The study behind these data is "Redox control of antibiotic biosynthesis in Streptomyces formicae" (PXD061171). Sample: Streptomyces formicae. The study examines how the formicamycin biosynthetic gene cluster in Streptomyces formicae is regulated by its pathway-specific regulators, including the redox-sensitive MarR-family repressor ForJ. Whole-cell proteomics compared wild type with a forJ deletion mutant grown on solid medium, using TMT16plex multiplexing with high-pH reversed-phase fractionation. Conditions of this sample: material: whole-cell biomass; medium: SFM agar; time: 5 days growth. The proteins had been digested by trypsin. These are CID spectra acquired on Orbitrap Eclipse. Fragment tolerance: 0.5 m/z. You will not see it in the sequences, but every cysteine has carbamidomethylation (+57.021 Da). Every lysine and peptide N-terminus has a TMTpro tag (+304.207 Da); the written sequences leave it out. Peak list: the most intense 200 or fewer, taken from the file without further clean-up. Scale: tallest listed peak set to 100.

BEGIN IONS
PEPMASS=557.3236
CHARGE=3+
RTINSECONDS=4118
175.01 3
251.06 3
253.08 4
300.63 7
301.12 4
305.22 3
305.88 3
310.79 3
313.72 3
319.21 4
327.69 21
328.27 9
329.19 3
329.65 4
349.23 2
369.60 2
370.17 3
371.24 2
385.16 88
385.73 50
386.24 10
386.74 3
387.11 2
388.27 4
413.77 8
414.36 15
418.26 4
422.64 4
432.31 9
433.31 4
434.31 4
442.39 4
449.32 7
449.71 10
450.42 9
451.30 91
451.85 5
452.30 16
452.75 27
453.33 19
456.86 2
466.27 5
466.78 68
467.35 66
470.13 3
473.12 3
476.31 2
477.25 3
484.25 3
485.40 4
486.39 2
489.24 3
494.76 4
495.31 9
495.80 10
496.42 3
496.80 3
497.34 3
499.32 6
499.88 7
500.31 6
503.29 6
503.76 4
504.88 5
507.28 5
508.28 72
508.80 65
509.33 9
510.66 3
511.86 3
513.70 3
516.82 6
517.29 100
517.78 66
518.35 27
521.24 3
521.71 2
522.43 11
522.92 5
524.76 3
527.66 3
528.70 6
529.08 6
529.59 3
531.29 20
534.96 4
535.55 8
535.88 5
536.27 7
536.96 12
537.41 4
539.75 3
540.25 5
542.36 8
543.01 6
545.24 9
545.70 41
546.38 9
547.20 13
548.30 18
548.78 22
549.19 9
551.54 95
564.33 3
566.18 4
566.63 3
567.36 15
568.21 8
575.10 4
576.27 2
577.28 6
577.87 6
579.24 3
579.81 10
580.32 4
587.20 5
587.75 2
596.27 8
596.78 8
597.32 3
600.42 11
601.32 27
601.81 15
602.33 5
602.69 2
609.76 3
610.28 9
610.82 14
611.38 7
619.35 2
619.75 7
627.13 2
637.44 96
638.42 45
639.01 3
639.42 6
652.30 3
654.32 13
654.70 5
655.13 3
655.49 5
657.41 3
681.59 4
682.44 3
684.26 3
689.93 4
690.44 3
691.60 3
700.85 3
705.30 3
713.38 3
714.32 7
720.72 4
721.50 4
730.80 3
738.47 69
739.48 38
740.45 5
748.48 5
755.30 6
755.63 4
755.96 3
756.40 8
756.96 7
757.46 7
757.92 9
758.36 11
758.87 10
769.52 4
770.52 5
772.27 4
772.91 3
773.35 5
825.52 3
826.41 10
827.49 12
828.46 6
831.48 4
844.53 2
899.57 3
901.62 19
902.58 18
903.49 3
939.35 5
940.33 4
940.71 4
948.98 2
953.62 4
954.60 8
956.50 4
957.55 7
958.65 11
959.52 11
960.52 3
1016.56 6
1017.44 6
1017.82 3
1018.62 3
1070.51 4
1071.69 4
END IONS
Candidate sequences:
  LVHDYTWK 99%
PTMs: only the fixed ones | Molecular formula: C67[13C]14H122N14[15N]4O19 | Theoretical neutral mass: 1668.9485 Da | Explained intensity: 37% | Backbone bonds with an ion: 5 of 7 | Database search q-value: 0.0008 | Specificity: one end was not made by the enzyme
Fragment matches: 327.69 is b3 2+ | 385.16 is b4 2+ | 451.30 is y1 | 466.78 is b5 2+ | 508.80 is y5 2+ | 517.78 is b6 2+ | 551.54 is precursor-H2O 3+ | 601.32 is b7-H2O 2+ | 610.82 is b7 2+ | 637.44 is y2 | 638.42 is y2 isotope | 654.32 is b3 | 738.47 is y3 | 739.48 is y3 isotope | 769.52 is b4 | 901.62 is y4 | 1016.56 is y5